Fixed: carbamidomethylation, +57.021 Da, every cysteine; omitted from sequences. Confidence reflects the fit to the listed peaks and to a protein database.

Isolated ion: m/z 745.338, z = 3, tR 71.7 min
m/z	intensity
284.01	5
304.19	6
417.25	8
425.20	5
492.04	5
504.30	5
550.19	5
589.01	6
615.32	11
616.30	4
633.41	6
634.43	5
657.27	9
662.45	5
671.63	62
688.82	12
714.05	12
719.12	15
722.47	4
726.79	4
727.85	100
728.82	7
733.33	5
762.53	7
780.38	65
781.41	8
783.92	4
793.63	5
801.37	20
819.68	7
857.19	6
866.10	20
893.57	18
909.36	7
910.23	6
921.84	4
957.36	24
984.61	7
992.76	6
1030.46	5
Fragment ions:
y2: 304.19
y3: 417.25
y4: 504.30
y5: 633.41
y6: 780.38
y7: 893.57
b6: 733.33
b11^2: 671.63
b12^2: 727.85
b13^2: 801.37
b14^2: 866.10
b15^2: 909.36
b17^2: 1030.46
y5-18: 615.32
b12-18^2: 719.12
b16-18^2 or b16-17^2: 957.36
y6+i: 781.41
Ranked matches:
1. LHETHDDYSDQIFESLER (confident)
PTMs: none
Chemical formula: C96H140N26O36
Monoisotopic mass: 2232.9924 Da
Intensity explained: 73%
Bonds covered: 8 of 17
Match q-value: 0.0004
Species: Saccharomyces cerevisiae
Order taken from the database: L1-D6, D7-Q11

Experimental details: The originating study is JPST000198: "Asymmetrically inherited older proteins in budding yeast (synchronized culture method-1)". Origin (species): Saccharomyces cerevisiae. Sample details: material: mother cells; treatment: alpha-factor synchronization; time: one cell cycle after G1 release; fraction: fraction 3. The proteins underwent trypsin digestion. Spectra from LTQ Orbitrap. Low-resolution MS/MS; allow 0.5 m/z on fragment masses.